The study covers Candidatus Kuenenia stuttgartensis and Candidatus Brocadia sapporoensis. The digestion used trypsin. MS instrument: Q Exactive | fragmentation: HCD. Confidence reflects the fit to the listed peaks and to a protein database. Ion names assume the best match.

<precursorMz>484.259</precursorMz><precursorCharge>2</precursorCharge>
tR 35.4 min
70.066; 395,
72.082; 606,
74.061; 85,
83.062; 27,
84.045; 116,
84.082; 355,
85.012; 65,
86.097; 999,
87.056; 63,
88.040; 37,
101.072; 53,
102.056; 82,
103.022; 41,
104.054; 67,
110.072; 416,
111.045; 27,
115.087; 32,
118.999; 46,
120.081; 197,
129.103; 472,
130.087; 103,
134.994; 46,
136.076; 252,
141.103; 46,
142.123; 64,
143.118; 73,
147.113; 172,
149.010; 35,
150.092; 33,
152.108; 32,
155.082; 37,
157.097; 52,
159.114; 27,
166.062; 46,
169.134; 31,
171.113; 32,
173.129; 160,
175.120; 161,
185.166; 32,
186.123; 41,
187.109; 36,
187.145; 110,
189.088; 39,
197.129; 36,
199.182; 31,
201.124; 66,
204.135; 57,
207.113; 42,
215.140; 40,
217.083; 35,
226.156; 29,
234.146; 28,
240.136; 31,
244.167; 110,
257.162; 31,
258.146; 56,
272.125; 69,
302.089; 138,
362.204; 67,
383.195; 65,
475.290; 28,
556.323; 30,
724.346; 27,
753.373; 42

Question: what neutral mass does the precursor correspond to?
966.503 Da, i.e. (m/z − 1.00728) × 2.

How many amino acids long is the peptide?
Peptide length = 8 residues.

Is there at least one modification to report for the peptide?
No modification to report.

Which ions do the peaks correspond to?
y1 = 147.113; y3 = 362.204; y4 = 475.290; y6 = 753.373; b2 = 215.140; y1-18 = 129.103; y1-17 = 130.087; y2-18 = 257.162; y2-17 = 258.146; b2-18 = 197.129; a2 = 187.145; imm(T) = 74.061; imm(Q-17) = 84.045; imm(K-17) = 84.082; imm(L/I) = 86.097; imm(D) = 88.040; imm(Q) = 101.072; imm(Y) = 136.076

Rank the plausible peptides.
{"LTDYLSQK": "98%"}

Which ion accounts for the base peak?
mz=86.097; ion=imm(L/I); description=the immonium ion of leucine or isoleucine

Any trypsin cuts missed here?
No, none.